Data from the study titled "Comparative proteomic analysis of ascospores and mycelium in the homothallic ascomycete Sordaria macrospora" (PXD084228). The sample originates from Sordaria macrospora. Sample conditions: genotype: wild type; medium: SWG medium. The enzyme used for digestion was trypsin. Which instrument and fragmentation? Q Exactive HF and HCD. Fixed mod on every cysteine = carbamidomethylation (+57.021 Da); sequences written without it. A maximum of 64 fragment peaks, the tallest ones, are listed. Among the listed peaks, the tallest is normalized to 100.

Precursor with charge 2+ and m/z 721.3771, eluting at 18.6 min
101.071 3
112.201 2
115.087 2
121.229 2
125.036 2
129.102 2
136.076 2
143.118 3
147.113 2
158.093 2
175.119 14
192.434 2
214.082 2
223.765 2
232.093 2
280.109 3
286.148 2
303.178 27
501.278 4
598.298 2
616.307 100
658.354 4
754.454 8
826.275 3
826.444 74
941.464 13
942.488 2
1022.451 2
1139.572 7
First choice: SSGLRPLDPSEQR (90%)
Theoretical neutral mass: 1440.7321 Da; Bonds covered: 5 of 12; Source protein: Protein SDS23 (SMACR_03525, A0A8S9A3Z6); Species: Sordaria macrospora; Precursor neutral mass: 1440.740 Da; Residues whose order the peaks leave open: S1-G3, L4-R5, P6-D8, P9-E11
Ion assignments:
616.307: y5
826.444: b8
303.178: y2
175.119: y1
941.464: y8
1139.572: b11
501.278: b5
101.071: immonium Q
232.093: b3
214.082: b3-H2O
598.298: y5-H2O
286.148: y2-NH3
158.093: y1-NH3